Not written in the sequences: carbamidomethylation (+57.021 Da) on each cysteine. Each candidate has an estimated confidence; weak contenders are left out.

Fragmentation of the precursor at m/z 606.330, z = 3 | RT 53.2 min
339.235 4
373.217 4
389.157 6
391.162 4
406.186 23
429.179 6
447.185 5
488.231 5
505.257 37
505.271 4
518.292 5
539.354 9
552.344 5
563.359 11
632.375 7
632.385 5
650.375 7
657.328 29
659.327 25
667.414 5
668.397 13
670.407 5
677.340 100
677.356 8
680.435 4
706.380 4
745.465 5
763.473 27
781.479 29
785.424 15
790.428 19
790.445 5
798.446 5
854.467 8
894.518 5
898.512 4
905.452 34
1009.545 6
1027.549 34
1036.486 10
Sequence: ELKPISLMDLATVCAR
Match probability: 90%
PTMs: only the fixed ones
Bond coverage: 7 of 15
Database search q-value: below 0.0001
Neutral mass: 1815.968 Da
Order taken from the database: E1-S6, A11-T12, C14-R16
Annotated peaks:
- y3, 406.19
- y4, 505.26
- y6, 677.34
- y7, 790.43
- y8, 905.45
- y9, 1036.49
- b6, 668.40
- b7, 781.48
- b9, 1027.55
- y3-NH3, 389.16
- y4-NH3, 488.23
- y6-H2O, 659.33
- b5-H2O, 563.36
- b7-H2O, 763.47
- b8-H2O, 894.52
- b9-H2O, 1009.55
- b9-H2O(2+), 505.27
- int. PISLMD, 657.33

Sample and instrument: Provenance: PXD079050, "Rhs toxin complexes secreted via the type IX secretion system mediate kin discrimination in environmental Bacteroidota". Derived from Chryseobacterium nematophagum. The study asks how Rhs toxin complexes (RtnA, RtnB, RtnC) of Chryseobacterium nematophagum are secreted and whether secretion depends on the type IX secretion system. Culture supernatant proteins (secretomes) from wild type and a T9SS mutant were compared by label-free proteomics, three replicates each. Sample details: material: culture supernatant (secreted proteins); time: overnight culture; extract: TCA precipitation. Proteins were proteolysed with trypsin. The spectra were recorded on timsTOF HT.